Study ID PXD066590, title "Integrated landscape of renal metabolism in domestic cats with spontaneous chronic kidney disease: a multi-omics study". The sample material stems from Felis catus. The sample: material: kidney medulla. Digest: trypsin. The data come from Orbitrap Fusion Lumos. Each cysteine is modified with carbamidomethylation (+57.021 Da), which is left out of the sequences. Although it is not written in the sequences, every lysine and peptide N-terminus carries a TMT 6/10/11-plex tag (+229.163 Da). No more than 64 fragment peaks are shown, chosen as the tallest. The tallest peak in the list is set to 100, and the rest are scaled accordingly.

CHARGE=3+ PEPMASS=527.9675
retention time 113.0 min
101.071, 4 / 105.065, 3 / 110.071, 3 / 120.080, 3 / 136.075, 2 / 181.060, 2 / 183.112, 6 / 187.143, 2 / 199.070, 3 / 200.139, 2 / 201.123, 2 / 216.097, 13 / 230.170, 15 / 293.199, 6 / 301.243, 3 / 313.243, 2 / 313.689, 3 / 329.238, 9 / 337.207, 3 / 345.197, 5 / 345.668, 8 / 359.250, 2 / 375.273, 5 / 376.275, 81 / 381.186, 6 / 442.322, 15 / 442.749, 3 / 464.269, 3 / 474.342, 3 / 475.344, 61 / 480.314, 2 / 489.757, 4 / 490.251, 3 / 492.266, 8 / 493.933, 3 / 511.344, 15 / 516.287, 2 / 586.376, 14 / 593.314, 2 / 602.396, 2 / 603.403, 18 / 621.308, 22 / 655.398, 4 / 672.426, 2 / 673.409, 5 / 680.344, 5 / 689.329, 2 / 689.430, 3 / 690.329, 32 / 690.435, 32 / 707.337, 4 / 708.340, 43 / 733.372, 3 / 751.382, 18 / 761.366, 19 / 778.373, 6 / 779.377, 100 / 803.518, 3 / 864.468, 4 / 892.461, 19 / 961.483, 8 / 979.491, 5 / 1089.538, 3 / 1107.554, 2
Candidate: DFESALSQVK
Chance of being right: 0.99
Other contenders: none
Modifications: only the fixed ones | Elemental formula: C65[13C]8H118N14[15N]2O22 | Monoisotopic mass: 1580.8816 Da | Precursor error: -0.6 ppm | Intensity explained: 81% | Protein's organism: Felis catus | Order not fixed by the main ion series: none
Peaks accounted for:
101.071, 4 "imm Q" / 105.065, 3 "unassigned" / 110.071, 3 "unassigned" / 120.080, 3 "imm F" / 136.075, 2 "unassigned" / 181.060, 2 "unassigned" / 183.112, 6 "internal-LS-18" / 187.143, 2 "unassigned" / 199.070, 3 "unassigned" / 200.139, 2 "unassigned" / 201.123, 2 "internal-LS" / 216.097, 13 "internal-SQ" / 230.170, 15 "cleaved tag" / 293.199, 6 "unassigned" / 301.243, 3 "unassigned" / 313.243, 2 "unassigned" / 313.689, 3 "unassigned" / 329.238, 9 "unassigned" / 337.207, 3 "y4-17^2" / 345.197, 5 "b1" / 345.668, 8 "unassigned" / 359.250, 2 "y1-17" / 375.273, 5 "unassigned" / 376.275, 81 "y1" / 381.186, 6 "unassigned" / 442.322, 15 "unassigned" / 442.749, 3 "unassigned" / 464.269, 3 "a2" / 474.342, 3 "unassigned" / 475.344, 61 "y2" / 480.314, 2 "unassigned" / 489.757, 4 "unassigned" / 490.251, 3 "unassigned" / 492.266, 8 "b2" / 493.933, 3 "unassigned" / 511.344, 15 "unassigned" / 516.287, 2 "unassigned" / 586.376, 14 "y3-17" / 593.314, 2 "a3" / 602.396, 2 "unassigned" / 603.403, 18 "y3" / 621.308, 22 "b3" / 655.398, 4 "unassigned" / 672.426, 2 "y4-18" / 673.409, 5 "y4-17" / 680.344, 5 "a4" / 689.329, 2 "unassigned" / 689.430, 3 "unassigned" / 690.329, 32 "b4-18" / 690.435, 32 "y4" / 707.337, 4 "unassigned" / 708.340, 43 "b4" / 733.372, 3 "unassigned" / 751.382, 18 "a5" / 761.366, 19 "b5-18" / 778.373, 6 "unassigned" / 779.377, 100 "b5" / 803.518, 3 "y5" / 864.468, 4 "a6" / 892.461, 19 "b6" / 961.483, 8 "b7-18" / 979.491, 5 "b7" / 1089.538, 3 "b8-18" / 1107.554, 2 "b8"